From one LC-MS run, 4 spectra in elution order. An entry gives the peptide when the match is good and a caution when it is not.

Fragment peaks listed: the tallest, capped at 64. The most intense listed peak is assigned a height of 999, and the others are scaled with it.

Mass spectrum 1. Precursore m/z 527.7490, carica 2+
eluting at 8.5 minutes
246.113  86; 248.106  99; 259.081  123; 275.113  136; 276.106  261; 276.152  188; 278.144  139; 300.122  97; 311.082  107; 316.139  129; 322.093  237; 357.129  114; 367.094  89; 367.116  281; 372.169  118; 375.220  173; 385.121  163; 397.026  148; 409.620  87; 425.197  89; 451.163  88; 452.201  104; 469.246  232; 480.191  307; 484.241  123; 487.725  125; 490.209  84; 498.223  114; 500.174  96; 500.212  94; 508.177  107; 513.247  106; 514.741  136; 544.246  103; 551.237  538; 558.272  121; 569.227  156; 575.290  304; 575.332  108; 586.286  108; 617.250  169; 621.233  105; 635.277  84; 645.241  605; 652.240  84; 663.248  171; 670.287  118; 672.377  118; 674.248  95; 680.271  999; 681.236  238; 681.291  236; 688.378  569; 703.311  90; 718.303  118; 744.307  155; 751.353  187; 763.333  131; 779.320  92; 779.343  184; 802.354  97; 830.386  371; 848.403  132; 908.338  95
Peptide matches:
1) S[-18.0106]HC[+57.0215]IAEVEK, 85%
Formula: C44H71N13O15S
Protein's organism: Bos taurus
Peak annotations: 680.271 b6; 688.378 y6; 551.237 b5; 830.386 y7-H2O; 480.191 b4; 575.290 y5; 367.116 b3; 276.152 y2; 779.343 b7; 375.220 y3; 848.403 y7; 484.241 y8-H2O^2; 558.272 y5-NH3; 452.201 a4

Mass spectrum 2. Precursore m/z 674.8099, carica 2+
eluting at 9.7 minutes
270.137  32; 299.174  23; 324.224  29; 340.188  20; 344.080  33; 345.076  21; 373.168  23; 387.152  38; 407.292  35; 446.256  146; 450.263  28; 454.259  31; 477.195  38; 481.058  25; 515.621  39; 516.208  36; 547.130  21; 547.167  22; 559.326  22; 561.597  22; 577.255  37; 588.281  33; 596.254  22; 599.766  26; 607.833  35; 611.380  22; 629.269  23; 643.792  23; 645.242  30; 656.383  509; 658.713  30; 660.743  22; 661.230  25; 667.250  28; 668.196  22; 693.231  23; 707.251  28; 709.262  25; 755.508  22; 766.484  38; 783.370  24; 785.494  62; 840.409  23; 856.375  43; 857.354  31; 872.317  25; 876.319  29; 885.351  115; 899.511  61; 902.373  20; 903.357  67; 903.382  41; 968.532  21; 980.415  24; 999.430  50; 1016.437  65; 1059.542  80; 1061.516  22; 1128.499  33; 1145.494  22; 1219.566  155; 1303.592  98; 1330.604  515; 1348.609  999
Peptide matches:
1) EC[+57.0215]C[+57.0215]DKPLLE[+57.0215]K, 60%
2) EC[+57.0215]C[+57.0215]DKPLLEK[+57.0215], 15%
Localization is not certain.
Peak annotations (top candidate): 1348.609 prec; 656.383 y5; 1219.566 y9; 446.256 y3; 885.351 b7-H2O; 1059.542 y8; 1016.437 b8; 899.511 y7; 999.430 b8-NH3; 903.382 b7; 766.484 y6-H2O; 450.263 y7^2; 693.231 b5; 547.130 b4-H2O

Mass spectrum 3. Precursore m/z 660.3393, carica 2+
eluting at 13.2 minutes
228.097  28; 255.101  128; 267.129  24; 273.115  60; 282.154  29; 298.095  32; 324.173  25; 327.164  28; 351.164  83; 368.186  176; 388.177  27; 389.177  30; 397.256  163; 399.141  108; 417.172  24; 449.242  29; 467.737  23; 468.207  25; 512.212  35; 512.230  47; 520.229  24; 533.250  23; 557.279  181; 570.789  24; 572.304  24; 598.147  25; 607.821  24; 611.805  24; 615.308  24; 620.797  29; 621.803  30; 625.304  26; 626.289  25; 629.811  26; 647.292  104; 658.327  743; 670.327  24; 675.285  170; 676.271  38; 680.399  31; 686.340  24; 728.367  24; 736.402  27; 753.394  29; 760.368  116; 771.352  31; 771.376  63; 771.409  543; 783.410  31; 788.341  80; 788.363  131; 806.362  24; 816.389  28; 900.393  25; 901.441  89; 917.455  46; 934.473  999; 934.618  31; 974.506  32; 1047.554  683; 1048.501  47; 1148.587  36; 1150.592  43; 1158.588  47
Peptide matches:
1) [+57.0215]-NTLYITC[+57.0215]HLK, 75%
Peak annotations: 934.473 y7; 658.327 y5; 1047.554 y8; 771.409 y6; 557.279 y4; 368.186 b3-H2O; 397.256 y3; 255.101 b2-H2O; 399.141 internal TC[+57.0215]H; 273.115 b2; 917.455 y7-NH3; 1148.587 y9; 298.095 internal C[+57.0215]H; 753.394 y6-H2O; 467.737 y7^2

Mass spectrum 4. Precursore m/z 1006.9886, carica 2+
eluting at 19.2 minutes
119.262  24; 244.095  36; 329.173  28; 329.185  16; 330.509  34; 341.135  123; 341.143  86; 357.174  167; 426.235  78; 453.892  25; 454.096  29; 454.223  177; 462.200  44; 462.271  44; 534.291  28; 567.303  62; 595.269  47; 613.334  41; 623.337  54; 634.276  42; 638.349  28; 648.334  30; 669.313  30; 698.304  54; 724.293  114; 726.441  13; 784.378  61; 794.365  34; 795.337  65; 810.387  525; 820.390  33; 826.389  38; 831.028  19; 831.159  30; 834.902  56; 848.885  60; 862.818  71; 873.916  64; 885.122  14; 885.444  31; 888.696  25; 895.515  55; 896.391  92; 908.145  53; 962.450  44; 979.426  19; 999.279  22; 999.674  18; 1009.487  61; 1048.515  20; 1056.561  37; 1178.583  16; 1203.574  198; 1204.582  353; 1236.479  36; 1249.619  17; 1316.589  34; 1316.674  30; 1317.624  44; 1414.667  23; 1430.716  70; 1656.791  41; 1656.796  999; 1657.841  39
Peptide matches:
1) [+57.0215]-DAIPENLPPLTADFAEDK, 70%
Peak annotations: 1656.796 y15; 810.387 b7; 1203.574 y11; 454.223 b4; 357.174 b3; 896.391 y8; 341.143 internal PEN; 1430.716 y13; 795.337 y7; 1009.487 y9; 244.095 b2; 820.390 y15-NH3^2; 885.444 y16^2; 648.334 internal PENLPP; 1316.674 y12; 329.185 a3

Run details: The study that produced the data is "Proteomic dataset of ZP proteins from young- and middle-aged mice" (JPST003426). In terms of species, the sample is from Mus musculus. Zona pellucida isolated from MII oocytes. Sample details: material: zona pellucida from MII oocytes. The sample was digested using trypsin.